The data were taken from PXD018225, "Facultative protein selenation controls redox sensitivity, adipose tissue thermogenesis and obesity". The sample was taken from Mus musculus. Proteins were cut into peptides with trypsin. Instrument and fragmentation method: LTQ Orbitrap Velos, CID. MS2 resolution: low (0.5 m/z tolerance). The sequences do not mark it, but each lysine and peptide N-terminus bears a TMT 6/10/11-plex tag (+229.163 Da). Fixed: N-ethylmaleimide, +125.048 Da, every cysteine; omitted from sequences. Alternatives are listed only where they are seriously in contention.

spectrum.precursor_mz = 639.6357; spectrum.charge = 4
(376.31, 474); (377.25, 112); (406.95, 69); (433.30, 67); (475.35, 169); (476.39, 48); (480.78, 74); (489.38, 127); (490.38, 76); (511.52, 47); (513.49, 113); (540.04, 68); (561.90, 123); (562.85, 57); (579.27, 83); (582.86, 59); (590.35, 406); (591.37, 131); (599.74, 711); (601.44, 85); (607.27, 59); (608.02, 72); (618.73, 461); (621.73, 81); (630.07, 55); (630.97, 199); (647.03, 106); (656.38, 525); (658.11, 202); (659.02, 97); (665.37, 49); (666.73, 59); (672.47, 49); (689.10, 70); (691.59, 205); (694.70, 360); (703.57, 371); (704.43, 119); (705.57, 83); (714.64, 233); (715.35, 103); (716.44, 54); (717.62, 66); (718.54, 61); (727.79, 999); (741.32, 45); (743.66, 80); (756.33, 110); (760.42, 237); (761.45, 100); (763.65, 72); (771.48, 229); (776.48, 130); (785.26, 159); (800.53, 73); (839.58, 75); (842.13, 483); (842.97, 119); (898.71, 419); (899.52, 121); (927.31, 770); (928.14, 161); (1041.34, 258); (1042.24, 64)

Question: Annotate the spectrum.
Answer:
- 376.31: y1
- 377.25: y1 iso1
- 475.35: y2
- 476.39: y2 iso1
- 513.49: b7 2+
- 561.90: b8 2+
- 590.35: y3
- 591.37: y3 iso1
- 647.03: b10 2+
- 689.10: y10 2+
- 703.57: b11 2+ or y4
- 717.62: y11 2+
- 760.42: y5
- 761.45: y5 iso1
- 785.26: b12 2+
- 842.13: b13 2+
- 898.71: b14 2+
- 927.31: b15 2+
- 1041.34: b17 2+

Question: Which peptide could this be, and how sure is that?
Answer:
- VIQQGNRPGLIYNIGIDVK 0.99

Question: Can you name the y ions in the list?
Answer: y1, y2, y3, y5, y10 and y11.